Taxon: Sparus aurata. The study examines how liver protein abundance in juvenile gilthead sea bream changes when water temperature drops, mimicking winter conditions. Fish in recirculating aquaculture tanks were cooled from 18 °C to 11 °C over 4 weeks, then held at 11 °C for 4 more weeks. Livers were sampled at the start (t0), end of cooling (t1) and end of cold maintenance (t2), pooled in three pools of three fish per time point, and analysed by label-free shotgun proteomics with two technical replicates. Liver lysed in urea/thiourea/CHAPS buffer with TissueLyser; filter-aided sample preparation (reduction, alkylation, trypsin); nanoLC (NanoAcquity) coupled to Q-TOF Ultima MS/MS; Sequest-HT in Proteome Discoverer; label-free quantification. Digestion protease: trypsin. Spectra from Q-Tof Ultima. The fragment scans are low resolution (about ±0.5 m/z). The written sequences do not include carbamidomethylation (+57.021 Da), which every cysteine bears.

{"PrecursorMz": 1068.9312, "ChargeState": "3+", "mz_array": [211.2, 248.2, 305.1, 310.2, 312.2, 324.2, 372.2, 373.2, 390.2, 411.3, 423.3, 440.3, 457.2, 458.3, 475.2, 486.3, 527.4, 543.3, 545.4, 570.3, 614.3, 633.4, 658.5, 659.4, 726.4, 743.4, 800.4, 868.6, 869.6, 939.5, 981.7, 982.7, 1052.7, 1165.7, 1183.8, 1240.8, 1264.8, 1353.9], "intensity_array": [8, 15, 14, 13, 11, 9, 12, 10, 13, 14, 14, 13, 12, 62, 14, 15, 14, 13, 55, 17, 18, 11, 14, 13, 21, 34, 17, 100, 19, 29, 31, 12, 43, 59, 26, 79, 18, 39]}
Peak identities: y2 (248.2), b3 (372.2), y4-18 (440.3), y4 (458.3), b4 (486.3), y5 (545.4), b5 (614.3), y6 (658.5), b6-17 (726.4), b6 (743.4), y8 (868.6), y8 isotope (869.6), b8 (939.5), y9 (981.7), y9 isotope (982.7), b9 or y10 (1052.7), b10 (1165.7), y11 (1183.8), y12 (1240.8), b11 (1264.8), y13 (1353.9)
Possible peptides: {"NAWNKEPVILVSCGIGLIGMALPLISPLTK": "very strong, 99%"}
Modifications: only the fixed ones
Formula: C147H246N36O39S2
Calculated monoisotopic mass: 3203.7814 Da
Precursor mass error: -3.0 ppm
Protein match: NADH dehydrogenase [ubiquinone] 1 alpha subcomplex subunit 3 (NDUFA3, A0A2D1CHE3)
Position in protein: 10-39
Protein's organism: Sparus aurata
Measured neutral mass: 3203.772 Da